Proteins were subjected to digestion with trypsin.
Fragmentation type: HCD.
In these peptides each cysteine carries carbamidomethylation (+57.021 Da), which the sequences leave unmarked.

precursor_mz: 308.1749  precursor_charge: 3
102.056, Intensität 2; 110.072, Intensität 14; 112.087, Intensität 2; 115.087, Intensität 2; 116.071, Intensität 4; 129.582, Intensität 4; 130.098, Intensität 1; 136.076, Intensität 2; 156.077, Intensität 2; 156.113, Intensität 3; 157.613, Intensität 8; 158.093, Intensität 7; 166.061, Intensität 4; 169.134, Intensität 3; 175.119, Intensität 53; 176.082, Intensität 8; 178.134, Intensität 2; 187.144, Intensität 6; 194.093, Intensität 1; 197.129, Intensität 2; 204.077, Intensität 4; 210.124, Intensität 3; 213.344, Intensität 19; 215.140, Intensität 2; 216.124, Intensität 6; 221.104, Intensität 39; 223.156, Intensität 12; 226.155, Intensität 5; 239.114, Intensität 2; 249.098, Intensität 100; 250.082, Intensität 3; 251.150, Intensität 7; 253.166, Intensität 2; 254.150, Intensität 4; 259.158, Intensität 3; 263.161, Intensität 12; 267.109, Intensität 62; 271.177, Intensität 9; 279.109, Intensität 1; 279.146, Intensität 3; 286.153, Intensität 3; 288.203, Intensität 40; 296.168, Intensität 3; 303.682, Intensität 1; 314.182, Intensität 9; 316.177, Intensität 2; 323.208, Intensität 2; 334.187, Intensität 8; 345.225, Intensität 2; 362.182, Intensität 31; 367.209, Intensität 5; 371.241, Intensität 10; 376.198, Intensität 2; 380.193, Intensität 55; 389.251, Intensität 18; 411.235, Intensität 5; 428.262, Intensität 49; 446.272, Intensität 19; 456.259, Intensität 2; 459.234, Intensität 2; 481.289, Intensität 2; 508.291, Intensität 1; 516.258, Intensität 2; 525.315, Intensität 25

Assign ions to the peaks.
b2-H2O: 249.098
b2: 267.109
b3: 380.193
y1: 175.119
y4-H2O: 428.262
y2: 288.203
b3-H2O: 362.182
y5-H2O: 525.315
y4: 446.272
y3: 389.251
imm H: 110.072
y5-H2O++: 263.161
internal-HI-CO: 223.156
y3-H2O: 371.241
y2-NH3: 271.177
internal-HI: 251.150
y1-NH3: 158.093
internal-TL-CO: 187.144
a2: 239.114
imm R-NH3: 112.087
b5-H2O: 516.258
a1: 102.056
b4-H2O: 459.234
internal-TL: 215.140
internal-TL-H2O: 197.129

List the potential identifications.
EHIPGTLR
Certainty: 99%

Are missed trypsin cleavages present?
None present.

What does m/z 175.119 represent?
Identity of m/z 175.119: y1 - the last residue (R), charge 1+.

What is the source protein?
Pyruvate dehydrogenase protein X component, mitochondrial (PDHX, O00330, Homo sapiens), residues 174 to 181.